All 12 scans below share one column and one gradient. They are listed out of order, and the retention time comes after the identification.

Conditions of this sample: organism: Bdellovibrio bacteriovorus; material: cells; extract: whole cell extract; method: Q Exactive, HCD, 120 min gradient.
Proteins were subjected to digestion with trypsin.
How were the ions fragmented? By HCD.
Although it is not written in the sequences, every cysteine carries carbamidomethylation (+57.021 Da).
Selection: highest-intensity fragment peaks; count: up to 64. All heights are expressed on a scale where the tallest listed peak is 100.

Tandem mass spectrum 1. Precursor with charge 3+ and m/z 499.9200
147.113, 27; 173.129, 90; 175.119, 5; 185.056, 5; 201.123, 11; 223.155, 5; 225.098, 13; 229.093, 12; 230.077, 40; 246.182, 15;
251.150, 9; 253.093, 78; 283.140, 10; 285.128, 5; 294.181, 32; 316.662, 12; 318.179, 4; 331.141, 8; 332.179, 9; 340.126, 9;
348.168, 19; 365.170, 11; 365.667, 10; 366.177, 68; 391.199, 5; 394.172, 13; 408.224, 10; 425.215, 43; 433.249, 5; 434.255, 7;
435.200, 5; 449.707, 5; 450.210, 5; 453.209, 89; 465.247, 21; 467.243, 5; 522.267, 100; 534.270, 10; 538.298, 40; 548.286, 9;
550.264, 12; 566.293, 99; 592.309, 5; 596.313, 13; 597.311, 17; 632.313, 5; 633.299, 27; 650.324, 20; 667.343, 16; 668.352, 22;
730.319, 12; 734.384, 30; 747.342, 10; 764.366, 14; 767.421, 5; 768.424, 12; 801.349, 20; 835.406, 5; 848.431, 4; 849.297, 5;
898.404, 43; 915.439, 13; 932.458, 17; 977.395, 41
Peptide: SIDHIPANQGGNFK, 99%
Identified fragments: 522.267: y5; 566.293: b5; 173.129: a2; 453.209: b4; 253.093: int DH; 366.177: int IDH; 425.215: a4; 538.298: a5; 294.181: y2; 734.384: b7; 633.299: y6-17; 147.113: y1; 465.247: y4; 650.324: y6; 932.458: y9; 764.366: y7; 225.098: int DH-28; 915.439: y9-17; 229.093: int GGN; 201.123: b2; 747.342: y7-17; 283.140: int PAN; 408.224: y3; 251.150: int HI; 332.179: b6^2+; 548.286: b5-18; 223.155: int HI-28; 835.406: y8; 435.200: b4-18; 391.199: y3-17; 848.431: b8
RT: 57.0 min

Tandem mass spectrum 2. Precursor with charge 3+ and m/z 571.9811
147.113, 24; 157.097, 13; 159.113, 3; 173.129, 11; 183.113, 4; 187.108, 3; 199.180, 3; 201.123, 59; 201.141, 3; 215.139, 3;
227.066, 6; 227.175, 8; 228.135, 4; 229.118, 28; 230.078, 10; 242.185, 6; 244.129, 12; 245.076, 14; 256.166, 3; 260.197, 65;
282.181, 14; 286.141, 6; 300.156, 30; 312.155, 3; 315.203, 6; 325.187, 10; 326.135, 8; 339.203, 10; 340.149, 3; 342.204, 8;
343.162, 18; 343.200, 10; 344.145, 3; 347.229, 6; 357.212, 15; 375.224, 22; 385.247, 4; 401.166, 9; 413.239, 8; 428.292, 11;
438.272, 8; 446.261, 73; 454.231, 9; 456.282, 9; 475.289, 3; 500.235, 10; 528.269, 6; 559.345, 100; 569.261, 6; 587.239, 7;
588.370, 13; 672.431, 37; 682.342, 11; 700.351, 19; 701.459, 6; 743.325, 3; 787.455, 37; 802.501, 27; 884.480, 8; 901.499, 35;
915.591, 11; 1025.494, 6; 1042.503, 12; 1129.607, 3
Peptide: LSVGVEDLNDLIADLK, 99%
Identified fragments: 559.345: y5; 446.261: y4; 260.197: y2; 201.123: b2; 672.431: y6; 787.455: y7; 901.499: y8; 300.156: int IAD; 147.113: y1; 375.224: y3; 700.351: b7; 343.162: int DLN; 357.212: b4; 245.076: int ED; 282.181: b3-18; 157.097: int VG; 1042.503: b10; 244.129: int SVG; 682.342: b7-18; 173.129: a2; 343.200: int SVGV; 230.078: int ND; 339.203: b4-18; 456.282: b5; 401.166: int GVED; 438.272: b5-18; 413.239: int DLIA; 884.480: y8-17; 227.175: int LI; 326.135: int VED-18; 227.066: int ED-18; 286.141: int GVE; 242.185: y2-18; 228.135: int LN; 183.113: b2-18; 256.166: int VGV; 187.108: int SV; 199.180: int LI-28; 159.113: int SV-28; 344.145: int VED; 1129.607: y10
Likely also present: DLITILQSIK/2 at m/z 572.35, with 229.118: b2; 342.204: b3; 347.229: y3; 475.289: y4; 588.370: y5; 701.459: y6; 802.501: y7; 915.591: y8
RT: 138.8 min

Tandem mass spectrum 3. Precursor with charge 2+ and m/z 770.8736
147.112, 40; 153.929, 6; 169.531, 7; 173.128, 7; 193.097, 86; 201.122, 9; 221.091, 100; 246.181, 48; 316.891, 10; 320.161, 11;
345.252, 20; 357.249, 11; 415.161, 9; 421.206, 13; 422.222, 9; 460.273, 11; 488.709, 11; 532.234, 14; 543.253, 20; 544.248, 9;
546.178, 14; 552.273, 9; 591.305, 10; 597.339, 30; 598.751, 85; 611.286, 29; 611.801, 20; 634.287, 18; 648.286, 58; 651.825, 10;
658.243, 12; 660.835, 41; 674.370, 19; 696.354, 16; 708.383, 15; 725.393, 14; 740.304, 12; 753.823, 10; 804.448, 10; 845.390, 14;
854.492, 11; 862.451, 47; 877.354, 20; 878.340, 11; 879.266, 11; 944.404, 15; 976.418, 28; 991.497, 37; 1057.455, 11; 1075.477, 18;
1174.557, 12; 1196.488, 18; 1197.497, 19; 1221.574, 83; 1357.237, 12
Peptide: GYVTEEHQHDVVK, 99%
Identified fragments: 221.091: b2; 193.097: a2; 598.751: b10^2+; 1221.574: y10; 648.286: b11^2+; 246.181: y2; 862.451: y7; 660.835: y11^2+; 147.112: y1; 991.497: y8; 597.339: y5; 611.286: y10^2+; 345.252: y3; 1197.497: b10 isotope; 1196.488: b10; 944.404: b8; 725.393: y6; 532.234: b5-18; 421.206: b4; 460.273: y4; 320.161: b3; 651.825: y11-18^2+; 201.122: int VT; 173.128: int VT-28
RT: 40.4 min

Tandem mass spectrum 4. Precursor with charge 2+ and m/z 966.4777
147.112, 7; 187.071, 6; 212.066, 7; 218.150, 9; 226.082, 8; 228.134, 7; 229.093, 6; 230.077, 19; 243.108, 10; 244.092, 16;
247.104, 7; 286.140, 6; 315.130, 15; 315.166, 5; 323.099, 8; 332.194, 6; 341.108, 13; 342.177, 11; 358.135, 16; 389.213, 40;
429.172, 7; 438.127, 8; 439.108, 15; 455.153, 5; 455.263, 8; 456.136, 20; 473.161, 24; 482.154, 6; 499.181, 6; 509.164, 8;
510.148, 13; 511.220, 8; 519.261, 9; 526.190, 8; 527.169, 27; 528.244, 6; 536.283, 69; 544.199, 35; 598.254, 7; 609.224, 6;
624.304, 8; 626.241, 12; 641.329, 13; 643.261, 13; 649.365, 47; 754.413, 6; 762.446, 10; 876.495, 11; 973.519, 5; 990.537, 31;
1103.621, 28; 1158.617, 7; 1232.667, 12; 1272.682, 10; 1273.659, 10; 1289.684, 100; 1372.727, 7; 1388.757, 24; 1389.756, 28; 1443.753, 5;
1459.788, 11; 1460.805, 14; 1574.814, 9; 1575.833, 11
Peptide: DNQDAVGEINNIIFGNAK, 99%
Identified fragments: 1289.684: y12; 536.283: y5; 649.365: y6; 389.213: y4; 544.199: b5; 990.537: y9; 1103.621: y10; 1389.756: y13 isotope; 527.169: b5-17; 473.161: b4; 1388.757: y13; 456.136: b4-17; 230.077: b2; 244.092: int QD; 358.135: b3; 315.130: int QDA; 341.108: b3-17; 643.261: b6; 626.241: b6-17; 1232.667: y11; 876.495: y8; 342.177: int INN; 1459.788: y14; 762.446: y7; 243.108: int NQ; 218.150: y2; 1574.814: y15; 519.261: y5-17; 455.263: int INNI; 526.190: b5-18; 228.134: int IN; 429.172: int NQDA; 212.066: b2-18; 147.112: y1; 332.194: y3; 229.093: int NN; 286.140: int DAV; 187.071: int DA; 455.153: b4-18; 973.519: y9-17; 315.166: y3-17
RT: 134.6 min

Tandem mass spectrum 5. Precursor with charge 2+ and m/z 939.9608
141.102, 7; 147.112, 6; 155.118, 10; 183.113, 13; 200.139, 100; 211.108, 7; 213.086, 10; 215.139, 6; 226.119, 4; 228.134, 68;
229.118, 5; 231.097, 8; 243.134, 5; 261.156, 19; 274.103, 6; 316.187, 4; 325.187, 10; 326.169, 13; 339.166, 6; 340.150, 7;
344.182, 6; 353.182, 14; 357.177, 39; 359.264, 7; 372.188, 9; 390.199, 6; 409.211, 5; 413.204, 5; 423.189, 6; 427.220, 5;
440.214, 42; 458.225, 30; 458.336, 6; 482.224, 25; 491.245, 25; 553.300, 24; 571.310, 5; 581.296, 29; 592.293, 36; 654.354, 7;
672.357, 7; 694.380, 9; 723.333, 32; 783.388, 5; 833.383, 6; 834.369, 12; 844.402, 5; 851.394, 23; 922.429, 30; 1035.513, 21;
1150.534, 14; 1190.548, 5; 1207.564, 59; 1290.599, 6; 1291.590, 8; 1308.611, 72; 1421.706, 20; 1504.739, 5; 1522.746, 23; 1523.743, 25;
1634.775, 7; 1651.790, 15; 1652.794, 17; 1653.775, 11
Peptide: NIETLTGDLAQMTTENK, 99%
Identified fragments: 200.139: a2; 1308.611: y12; 228.134: b2; 1207.564: y11; 440.214: b4-18; 357.177: b3; 592.293: y5; 723.333: y6; 458.225: b4; 922.429: y8; 491.245: y4; 1523.743: y14 isotope; 553.300: b5-18; 1522.746: y14; 851.394: y7; 1035.513: y9; 1421.706: y13; 261.156: y2; 1652.794: y15 isotope; 1651.790: y15; 1150.534: y10; 326.169: int IET-18; 834.369: y7-17; 213.086: int ET-18; 372.188: y3-18; 1291.590: y12-17; 231.097: int ET; 211.108: b2-17; 1634.775: y15-17; 672.357: b6; 340.150: b3-17; 339.166: b3-18; 274.103: int TGD; 390.199: y3; 215.139: int TL; 344.182: int IET; 833.383: y7-18; 147.112: y1; 1290.599: y12-18; 1190.548: y11-17; 571.310: b5; 243.134: int IE; 229.118: int DL; 1504.739: y14-18; 844.402: b8; 316.187: int TLT
RT: 123.4 min

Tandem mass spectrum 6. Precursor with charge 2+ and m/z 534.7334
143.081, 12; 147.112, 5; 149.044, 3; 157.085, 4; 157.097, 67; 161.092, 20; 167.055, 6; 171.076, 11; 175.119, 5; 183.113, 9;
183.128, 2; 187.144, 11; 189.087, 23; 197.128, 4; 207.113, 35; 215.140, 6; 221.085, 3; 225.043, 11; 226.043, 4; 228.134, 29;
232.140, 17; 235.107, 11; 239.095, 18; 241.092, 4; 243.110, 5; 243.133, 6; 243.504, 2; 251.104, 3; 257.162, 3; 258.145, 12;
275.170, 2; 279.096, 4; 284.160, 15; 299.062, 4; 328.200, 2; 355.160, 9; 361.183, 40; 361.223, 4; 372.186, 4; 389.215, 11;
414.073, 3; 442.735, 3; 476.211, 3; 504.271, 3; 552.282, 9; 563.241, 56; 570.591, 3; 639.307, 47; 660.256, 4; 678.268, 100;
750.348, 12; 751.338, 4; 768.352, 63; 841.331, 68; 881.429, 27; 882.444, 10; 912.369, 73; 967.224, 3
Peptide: GVAYDSDEGR, 99%
Identified fragments: 678.268: y6; 912.369: y8; 841.331: y7; 157.097: b2; 563.241: y5; 361.183: y3; 207.113: int AY-28; 228.134: b3; 232.140: y2; 235.107: int AY; 175.119: y1; 660.256: y6-18; 279.096: int YD; 476.211: y4; 251.104: int YD-28
Likely also present: STIESYNQK/2 at m/z 535.26, with 147.112: y1; 189.087: b2; 275.170: y2; 389.215: y3; 552.282: y4; 639.307: y5; 768.352: y6
RT: 42.5 min

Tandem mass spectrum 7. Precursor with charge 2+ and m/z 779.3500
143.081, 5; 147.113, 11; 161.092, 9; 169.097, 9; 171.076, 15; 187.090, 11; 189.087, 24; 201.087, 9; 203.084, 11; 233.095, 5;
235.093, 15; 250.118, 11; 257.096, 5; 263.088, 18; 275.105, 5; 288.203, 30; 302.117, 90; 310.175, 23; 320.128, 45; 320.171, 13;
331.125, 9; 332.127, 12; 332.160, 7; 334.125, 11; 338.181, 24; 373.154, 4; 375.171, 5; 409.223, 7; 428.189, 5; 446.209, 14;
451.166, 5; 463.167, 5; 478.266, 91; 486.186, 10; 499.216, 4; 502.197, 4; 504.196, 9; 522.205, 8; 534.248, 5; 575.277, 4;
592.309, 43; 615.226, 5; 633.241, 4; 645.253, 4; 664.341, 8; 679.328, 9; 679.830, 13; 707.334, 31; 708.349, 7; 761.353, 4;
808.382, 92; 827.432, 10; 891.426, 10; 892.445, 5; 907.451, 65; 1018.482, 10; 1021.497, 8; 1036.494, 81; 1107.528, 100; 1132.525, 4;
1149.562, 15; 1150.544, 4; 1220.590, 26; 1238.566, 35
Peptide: STMMAEVTDNPAYK, 99%
Identified fragments: 1107.528: y10; 808.382: y7; 478.266: y4; 302.117: b3-18; 1036.494: y9; 907.451: y8; 320.128: b3; 592.309: y5; 1238.566: y11; 707.334: y6; 189.087: b2; 310.175: y2; 263.088: int MM; 171.076: b2-18; 235.093: int MM-28; 332.127: int MAE; 147.113: y1; 334.125: int MMA; 203.084: int MA; 1018.482: y9-18; 504.196: b5-18; 201.087: int AE; 169.097: int PA; 161.092: a2; 331.125: int TDN; 522.205: b5; 332.160: int PAY; 233.095: int TM; 451.166: b4; 463.167: int MMAE; 575.277: y5-17; 633.241: b6-18
RT: 86.5 min

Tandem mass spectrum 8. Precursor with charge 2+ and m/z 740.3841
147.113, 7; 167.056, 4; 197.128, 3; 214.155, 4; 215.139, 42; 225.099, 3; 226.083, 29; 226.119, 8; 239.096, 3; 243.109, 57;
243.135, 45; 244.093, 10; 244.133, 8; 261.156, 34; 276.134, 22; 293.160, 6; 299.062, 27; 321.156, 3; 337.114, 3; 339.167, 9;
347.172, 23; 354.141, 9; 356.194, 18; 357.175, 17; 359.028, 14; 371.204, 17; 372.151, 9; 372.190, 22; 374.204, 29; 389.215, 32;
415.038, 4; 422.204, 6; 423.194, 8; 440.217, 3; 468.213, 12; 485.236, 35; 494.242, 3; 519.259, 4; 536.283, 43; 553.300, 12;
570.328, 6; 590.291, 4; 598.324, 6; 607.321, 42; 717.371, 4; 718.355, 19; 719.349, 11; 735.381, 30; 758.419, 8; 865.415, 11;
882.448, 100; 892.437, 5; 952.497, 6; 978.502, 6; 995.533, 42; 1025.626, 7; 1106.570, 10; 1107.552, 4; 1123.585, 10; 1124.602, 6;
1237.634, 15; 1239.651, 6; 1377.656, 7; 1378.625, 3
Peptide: LENQIFQAFQNK, 99%
Identified fragments: 882.448: y7; 243.109: int NQ; 243.135: b2; 536.283: y4; 995.533: y8; 215.139: a2; 607.321: y5; 485.236: b4; 261.156: y2; 389.215: y3; 735.381: y6; 226.083: int EN-18; 347.172: int FQA; 372.190: y3-17; 276.134: int FQ; 718.355: y6-17; 356.194: int NQI; 357.175: b3; 371.204: y3-18; 1237.634: y10; 468.213: b4-17; 865.415: y7-17; 1106.570: y9-17; 244.093: int EN; 1123.585: y9; 372.151: int ENQ; 354.141: int ENQ-18; 339.167: b3-18; 244.133: y2-17; 147.113: y1; 978.502: y8-17; 598.324: b5; 570.328: a5; 590.291: y5-17; 519.259: y4-17; 494.242: int FQAF
RT: 112.0 min

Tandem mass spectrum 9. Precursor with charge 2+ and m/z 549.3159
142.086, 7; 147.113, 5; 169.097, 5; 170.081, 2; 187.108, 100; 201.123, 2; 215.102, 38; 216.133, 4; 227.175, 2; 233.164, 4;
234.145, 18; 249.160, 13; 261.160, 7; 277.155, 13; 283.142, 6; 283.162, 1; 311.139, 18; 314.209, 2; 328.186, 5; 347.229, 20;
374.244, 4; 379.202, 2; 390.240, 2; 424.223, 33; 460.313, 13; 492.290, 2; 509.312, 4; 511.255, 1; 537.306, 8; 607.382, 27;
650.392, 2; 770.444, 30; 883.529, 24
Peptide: DVLYFLLSK, 99%
Identified fragments: 187.108: a2; 215.102: b2; 424.223: int LYF; 770.444: y6; 607.382: y5; 883.529: y7; 347.229: y3; 234.145: y2; 311.139: int YF; 249.160: int LY-28; 277.155: int LY; 460.313: y4; 537.306: int LYFL; 261.160: int FL; 283.142: int YF-28; 328.186: b3; 147.113: y1; 216.133: y2-18; 233.164: int FL-28; 374.244: int FLL; 201.123: int LS; 227.175: int LL; 314.209: int LLS
RT: 135.3 min

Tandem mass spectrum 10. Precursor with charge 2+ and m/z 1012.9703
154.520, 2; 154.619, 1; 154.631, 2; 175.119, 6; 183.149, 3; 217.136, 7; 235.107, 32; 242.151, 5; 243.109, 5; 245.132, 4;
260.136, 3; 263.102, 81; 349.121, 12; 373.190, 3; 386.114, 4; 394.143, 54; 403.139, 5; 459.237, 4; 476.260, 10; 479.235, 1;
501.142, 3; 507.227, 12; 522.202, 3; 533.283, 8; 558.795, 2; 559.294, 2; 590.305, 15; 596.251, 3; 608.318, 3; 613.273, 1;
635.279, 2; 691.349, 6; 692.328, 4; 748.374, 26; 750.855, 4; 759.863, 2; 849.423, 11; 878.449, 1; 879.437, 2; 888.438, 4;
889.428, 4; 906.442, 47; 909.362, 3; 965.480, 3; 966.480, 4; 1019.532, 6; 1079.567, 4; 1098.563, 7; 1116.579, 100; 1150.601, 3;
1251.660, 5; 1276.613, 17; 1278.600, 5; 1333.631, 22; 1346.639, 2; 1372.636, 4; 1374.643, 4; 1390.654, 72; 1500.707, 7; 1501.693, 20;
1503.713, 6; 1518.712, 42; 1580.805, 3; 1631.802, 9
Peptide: DFMIQGGCPLGTGTGGPGFR, 99%
Identified fragments: 1116.579: y12; 263.102: b2; 1390.654: y15; 394.143: b3; 906.442: y10; 1518.712: y16; 235.107: a2; 748.374: y8; 1333.631: y14; 1501.693: y16-17; 1276.613: y13; 590.305: y6; 507.227: b4; 849.423: y9; 476.260: y4; 1631.802: y17; 533.283: y5; 1098.563: y12-18; 1500.707: y16-18; 217.136: int MI-28; 1019.532: y11; 175.119: y1; 691.349: y7; 242.151: int IQ; 403.139: int QGGC; 243.109: int QGG; 750.855: y16-18^2+; 1372.636: y15-18; 245.132: int MI; 459.237: y4-17; 888.438: y10-18; 373.190: int MIQ; 909.362: b8; 559.294: y12^2+ isotope; 558.795: y12^2+; 635.279: b5; 759.863: y16^2+; 479.235: a4
RT: 124.0 min

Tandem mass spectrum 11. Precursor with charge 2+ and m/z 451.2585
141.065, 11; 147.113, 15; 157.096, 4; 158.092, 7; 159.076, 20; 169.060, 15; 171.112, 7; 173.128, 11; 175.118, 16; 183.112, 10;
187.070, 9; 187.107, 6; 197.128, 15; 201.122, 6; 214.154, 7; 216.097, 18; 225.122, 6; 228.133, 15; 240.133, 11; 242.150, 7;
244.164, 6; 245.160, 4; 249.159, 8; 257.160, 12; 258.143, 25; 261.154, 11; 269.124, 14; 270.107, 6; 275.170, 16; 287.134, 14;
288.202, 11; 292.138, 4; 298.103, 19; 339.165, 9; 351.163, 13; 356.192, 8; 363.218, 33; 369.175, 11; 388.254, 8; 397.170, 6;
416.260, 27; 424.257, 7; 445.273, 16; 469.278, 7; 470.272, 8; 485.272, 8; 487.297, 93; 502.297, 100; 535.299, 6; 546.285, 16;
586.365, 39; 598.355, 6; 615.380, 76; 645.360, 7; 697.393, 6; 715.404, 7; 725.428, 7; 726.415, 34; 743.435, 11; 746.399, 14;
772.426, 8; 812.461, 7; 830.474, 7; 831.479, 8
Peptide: ASQLGGLQK, 99%
Identified fragments: 502.297: y5; 615.380: y6; 726.415: y7-17; 258.143: y2-17; 159.076: b2; 216.097: int SQ; 275.170: y2; 445.273: y4; 228.133: int LGG; 147.113: y1; 269.124: b3-18; 287.134: b3; 257.160: y2-18; 743.435: y7; 141.065: b2-18; 388.254: y3; 356.192: int QLGG; 485.272: y5-17; 831.479: y8 isotope; 214.154: int QL-28; 171.112: int LG; 812.461: y8-18; 830.474: y8; 242.150: int QL; 270.107: b3-17; 598.355: y6-17
RT: 47.1 min

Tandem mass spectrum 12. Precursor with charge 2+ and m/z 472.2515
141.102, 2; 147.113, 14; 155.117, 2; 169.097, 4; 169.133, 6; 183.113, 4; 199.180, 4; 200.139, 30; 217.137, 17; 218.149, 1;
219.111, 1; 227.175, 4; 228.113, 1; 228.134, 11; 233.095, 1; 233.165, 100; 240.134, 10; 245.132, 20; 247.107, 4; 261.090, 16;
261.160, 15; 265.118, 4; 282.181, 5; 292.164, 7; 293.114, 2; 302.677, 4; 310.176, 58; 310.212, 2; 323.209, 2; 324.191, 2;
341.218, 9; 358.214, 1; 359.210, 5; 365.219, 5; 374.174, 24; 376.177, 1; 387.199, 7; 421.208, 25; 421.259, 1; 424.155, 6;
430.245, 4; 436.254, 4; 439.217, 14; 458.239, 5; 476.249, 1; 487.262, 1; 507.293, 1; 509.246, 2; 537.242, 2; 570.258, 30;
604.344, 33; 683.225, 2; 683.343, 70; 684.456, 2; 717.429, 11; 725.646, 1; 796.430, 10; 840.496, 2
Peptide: FIIMEYK, 99%
Identified fragments: 233.165: a2; 683.343: y5; 310.176: y2; 570.258: y4; 421.208: y3-18; 374.174: int IME; 245.132: int IM; 217.137: int IM-28; 261.090: int ME; 261.160: b2; 439.217: y3; 147.113: y1; 796.430: y6; 292.164: y2-18; 424.155: int MEY; 199.180: int II-28; 227.175: int II; 265.118: int EY-28; 293.114: int EY; 233.095: int ME-28; 487.262: int IIME; 358.214: int IIM
Likely also present: NLLPAAFAK/2 at m/z 472.78, with 218.149: y2; 228.134: b2; 341.218: b3; 365.219: y3; 436.254: y4; 507.293: y5; 604.344: y6; 717.429: y7
RT: 97.5 min